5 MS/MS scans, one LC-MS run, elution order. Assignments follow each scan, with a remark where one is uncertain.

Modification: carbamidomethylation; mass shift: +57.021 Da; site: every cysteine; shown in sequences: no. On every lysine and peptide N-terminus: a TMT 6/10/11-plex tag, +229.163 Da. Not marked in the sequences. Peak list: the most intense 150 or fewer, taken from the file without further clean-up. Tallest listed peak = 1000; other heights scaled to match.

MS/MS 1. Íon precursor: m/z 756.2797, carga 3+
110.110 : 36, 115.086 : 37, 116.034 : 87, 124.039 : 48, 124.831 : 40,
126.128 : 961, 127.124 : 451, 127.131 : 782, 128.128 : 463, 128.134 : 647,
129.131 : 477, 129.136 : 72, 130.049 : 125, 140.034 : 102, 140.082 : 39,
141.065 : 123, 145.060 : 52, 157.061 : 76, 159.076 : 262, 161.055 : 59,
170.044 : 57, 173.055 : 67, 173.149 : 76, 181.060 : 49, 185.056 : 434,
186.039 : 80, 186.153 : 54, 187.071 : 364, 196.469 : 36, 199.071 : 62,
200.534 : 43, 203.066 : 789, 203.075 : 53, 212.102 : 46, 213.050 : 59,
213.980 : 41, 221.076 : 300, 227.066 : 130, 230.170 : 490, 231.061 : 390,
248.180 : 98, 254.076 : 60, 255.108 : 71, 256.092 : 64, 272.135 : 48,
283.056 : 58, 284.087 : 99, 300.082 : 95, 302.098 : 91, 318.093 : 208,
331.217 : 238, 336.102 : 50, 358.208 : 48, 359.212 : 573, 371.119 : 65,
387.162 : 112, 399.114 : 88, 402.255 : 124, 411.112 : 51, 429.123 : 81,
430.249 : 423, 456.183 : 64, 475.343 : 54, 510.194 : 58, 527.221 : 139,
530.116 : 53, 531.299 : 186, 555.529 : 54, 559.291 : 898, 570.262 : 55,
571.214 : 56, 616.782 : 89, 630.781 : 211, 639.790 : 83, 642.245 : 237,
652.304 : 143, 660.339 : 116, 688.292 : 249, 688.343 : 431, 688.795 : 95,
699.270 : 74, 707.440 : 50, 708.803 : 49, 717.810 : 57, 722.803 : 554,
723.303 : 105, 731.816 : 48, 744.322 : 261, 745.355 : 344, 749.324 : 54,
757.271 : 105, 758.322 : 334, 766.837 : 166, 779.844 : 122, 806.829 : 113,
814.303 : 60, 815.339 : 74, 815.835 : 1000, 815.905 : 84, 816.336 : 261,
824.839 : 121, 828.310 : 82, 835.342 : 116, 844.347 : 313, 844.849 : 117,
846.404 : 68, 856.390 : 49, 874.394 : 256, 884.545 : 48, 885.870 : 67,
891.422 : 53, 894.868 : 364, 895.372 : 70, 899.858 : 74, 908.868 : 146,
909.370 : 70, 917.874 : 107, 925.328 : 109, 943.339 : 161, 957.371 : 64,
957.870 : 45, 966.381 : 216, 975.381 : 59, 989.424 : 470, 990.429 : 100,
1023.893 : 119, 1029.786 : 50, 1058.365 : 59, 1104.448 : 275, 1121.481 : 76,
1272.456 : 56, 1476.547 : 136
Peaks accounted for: none made
Hits: no confident match

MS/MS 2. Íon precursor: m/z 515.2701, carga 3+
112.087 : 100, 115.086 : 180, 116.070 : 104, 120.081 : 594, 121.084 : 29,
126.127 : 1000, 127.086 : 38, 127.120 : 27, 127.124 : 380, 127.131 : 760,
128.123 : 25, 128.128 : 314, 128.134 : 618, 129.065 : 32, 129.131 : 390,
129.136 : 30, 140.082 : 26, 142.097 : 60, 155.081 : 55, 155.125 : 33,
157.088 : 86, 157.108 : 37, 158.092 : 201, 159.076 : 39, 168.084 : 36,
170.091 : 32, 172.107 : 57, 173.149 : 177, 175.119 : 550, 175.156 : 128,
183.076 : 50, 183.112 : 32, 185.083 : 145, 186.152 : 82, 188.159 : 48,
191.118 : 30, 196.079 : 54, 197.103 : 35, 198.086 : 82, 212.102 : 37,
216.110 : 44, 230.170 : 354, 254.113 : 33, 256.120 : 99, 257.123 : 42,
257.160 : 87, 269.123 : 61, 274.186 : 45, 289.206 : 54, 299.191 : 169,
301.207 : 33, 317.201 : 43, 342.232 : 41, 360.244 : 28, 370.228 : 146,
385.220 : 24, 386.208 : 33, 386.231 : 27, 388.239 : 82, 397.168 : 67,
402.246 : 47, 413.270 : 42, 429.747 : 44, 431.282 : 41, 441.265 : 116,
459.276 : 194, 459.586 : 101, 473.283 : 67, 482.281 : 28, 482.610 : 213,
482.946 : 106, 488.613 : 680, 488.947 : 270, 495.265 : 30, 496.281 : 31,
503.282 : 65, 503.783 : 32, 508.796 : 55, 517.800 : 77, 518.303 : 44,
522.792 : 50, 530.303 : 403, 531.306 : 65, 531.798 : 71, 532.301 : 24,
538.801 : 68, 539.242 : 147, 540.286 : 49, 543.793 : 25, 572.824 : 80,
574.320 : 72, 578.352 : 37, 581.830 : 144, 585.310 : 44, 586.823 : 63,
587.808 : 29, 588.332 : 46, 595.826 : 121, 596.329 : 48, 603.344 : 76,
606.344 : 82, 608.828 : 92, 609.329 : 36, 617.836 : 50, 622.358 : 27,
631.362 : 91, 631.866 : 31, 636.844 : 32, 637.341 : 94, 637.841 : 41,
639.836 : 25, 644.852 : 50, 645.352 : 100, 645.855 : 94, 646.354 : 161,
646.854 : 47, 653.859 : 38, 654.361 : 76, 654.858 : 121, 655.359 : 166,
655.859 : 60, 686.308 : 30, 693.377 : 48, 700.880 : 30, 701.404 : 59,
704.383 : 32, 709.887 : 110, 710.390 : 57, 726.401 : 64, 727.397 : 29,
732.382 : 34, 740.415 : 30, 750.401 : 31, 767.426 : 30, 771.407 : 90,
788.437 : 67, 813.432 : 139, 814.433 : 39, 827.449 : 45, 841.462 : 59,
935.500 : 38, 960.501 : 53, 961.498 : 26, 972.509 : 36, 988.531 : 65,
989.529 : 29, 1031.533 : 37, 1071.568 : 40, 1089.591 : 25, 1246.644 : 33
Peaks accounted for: none made
Hits: no confident match

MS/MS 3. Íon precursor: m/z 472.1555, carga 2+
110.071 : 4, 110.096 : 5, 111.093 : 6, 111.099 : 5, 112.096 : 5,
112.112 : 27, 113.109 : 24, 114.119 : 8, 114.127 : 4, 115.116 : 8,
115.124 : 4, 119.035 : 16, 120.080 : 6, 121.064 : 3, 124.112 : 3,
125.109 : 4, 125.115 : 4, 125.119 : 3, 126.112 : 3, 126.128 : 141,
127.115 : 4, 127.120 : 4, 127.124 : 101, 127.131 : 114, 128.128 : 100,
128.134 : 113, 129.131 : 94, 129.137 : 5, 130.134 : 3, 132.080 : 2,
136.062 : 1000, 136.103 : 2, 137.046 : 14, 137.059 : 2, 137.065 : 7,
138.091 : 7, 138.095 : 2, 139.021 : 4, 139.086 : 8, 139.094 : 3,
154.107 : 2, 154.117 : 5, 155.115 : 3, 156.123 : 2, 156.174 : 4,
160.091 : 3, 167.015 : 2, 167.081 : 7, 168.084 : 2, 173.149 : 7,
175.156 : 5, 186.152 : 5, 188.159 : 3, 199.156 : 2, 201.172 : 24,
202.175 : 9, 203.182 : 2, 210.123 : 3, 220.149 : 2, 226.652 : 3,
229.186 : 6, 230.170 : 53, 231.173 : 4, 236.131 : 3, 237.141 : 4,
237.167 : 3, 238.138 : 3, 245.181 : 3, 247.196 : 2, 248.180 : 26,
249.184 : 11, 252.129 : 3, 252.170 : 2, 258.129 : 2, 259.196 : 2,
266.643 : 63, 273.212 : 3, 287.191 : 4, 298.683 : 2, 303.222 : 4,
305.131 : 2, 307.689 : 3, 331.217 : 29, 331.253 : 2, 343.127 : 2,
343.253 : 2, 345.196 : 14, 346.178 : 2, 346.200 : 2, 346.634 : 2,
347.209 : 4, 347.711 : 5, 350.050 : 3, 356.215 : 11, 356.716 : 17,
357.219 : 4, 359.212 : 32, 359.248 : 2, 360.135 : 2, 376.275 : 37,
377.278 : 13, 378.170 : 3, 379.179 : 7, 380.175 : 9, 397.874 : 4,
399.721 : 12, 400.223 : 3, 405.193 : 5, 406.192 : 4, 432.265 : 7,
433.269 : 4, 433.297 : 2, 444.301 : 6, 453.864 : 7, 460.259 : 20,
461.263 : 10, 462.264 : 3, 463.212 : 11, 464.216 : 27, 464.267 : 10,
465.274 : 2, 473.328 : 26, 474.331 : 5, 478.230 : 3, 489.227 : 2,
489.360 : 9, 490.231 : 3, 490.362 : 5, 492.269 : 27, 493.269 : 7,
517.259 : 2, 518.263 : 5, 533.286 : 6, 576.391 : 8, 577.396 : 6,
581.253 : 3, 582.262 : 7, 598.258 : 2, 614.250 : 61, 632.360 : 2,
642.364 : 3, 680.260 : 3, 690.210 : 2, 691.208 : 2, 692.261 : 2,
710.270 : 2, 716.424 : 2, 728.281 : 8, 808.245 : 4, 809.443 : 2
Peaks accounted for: none made
Hits: none found

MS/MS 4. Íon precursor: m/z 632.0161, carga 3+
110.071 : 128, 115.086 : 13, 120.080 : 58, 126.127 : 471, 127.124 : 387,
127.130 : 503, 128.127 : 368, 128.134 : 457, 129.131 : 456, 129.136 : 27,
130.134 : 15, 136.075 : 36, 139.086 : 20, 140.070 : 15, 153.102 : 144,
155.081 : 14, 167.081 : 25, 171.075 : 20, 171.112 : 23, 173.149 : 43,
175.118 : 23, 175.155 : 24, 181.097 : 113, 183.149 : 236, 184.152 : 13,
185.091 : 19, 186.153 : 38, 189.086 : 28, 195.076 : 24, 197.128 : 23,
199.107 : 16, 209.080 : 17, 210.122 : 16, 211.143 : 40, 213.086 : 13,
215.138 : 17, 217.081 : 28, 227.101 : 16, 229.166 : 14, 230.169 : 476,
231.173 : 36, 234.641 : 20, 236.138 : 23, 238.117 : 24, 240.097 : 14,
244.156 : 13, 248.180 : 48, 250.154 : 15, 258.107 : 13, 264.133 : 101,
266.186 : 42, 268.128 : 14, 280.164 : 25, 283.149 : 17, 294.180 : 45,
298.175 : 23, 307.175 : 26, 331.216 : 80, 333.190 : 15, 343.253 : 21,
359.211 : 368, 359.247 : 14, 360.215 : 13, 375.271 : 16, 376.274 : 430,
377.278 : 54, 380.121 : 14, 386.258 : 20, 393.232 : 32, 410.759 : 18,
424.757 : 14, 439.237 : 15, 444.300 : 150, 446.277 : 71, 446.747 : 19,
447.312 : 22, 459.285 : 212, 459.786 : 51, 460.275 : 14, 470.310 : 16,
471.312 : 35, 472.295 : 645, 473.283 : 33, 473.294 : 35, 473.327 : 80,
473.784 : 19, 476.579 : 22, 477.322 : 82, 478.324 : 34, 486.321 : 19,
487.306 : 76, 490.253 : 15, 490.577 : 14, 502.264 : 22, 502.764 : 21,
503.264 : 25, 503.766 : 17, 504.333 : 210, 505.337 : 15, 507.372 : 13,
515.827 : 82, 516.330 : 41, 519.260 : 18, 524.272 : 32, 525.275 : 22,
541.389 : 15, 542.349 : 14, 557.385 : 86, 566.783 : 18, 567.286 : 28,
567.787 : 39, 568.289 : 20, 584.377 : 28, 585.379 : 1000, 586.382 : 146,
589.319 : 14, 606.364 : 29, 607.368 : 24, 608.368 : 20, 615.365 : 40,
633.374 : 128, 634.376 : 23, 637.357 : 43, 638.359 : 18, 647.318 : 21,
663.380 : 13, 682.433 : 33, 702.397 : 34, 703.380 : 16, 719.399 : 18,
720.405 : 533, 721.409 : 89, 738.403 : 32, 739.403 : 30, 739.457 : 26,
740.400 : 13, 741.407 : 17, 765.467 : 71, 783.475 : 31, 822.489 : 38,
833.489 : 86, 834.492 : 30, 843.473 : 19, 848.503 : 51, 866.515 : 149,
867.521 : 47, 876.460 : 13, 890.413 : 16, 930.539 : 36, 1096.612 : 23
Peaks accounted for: none made
Hits: none found

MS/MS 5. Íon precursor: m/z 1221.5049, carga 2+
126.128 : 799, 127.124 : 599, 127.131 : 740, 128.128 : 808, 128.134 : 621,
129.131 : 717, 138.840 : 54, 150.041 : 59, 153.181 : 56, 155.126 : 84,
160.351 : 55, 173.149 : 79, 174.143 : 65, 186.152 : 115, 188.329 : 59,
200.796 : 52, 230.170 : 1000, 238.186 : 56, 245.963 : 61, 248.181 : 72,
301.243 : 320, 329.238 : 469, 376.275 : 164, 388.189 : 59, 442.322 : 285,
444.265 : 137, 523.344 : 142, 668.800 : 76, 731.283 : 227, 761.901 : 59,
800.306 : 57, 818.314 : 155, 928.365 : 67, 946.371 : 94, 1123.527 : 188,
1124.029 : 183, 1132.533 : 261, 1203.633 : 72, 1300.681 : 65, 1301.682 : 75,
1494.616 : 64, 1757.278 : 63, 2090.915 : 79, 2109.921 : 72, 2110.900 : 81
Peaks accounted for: none made
Hits: not identified

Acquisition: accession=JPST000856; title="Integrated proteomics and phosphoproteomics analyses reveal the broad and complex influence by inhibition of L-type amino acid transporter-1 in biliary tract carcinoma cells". The biological source of the sample is Homo sapiens. Conditions of this sample: strain: HuCCT1; material: biliary tract cancer cells; extract: IMAC phosphopeptide enrichment. Digestion enzyme: trypsin. The data come from Q Exactive.